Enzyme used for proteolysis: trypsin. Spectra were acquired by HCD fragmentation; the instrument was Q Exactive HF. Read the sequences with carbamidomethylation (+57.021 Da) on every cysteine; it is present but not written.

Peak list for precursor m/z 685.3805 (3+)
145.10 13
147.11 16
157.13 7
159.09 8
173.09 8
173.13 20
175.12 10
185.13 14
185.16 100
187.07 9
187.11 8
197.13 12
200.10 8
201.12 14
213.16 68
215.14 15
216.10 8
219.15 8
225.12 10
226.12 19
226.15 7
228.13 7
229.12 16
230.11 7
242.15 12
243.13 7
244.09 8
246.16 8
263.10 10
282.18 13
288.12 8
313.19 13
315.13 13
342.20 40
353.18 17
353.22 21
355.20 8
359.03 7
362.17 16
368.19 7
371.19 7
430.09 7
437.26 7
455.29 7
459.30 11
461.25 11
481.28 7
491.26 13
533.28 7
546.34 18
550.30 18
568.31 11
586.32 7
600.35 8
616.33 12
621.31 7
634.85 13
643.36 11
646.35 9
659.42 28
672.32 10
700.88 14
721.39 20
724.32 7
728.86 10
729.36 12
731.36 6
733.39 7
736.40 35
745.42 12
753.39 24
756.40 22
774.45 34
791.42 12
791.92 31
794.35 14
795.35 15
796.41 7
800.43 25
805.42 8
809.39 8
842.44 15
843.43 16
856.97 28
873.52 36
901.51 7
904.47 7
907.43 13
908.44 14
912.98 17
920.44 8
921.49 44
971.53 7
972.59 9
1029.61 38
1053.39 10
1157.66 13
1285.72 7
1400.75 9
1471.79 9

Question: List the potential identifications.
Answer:
1. LVELQADQQGVVDLSGVRK, 0.99

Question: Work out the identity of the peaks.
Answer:
m/z 147.11: y1+
m/z 459.30: y4+
m/z 546.34: y5+
m/z 659.42: y6+
m/z 774.45: y7+
m/z 873.52: y8+
m/z 437.26: y8++
m/z 972.59: y9+
m/z 1029.61: y10+
m/z 1157.66: y11+
m/z 1285.72: y12+
m/z 643.36: y12++
m/z 1400.75: y13+
m/z 700.88: y13++
m/z 1471.79: y14+
m/z 736.40: y14++
m/z 800.43: y15++
m/z 856.97: y16++
m/z 921.49: y17++
m/z 213.16: b2+
m/z 342.20: b3+
m/z 455.29: b4+
m/z 634.85: y12-NH3++
m/z 791.42: y15-H2O++
m/z 791.92: y15-NH3++
m/z 912.98: y17-NH3++
m/z 185.16: a2+
m/z 173.13: int LS-CO
m/z 187.07: int AD
m/z 200.10: int QA
m/z 201.12: int LS
m/z 215.14: int EL-CO
m/z 216.10: int DQ-CO
m/z 225.12: int EL-H2O
m/z 229.12: int VE
m/z 242.15: int LQ
m/z 243.13: int EL
m/z 244.09: int DQ
m/z 313.19: int LQA
m/z 315.13: int QAD
m/z 353.18: int ELQ-H2O
m/z 371.19: int ELQ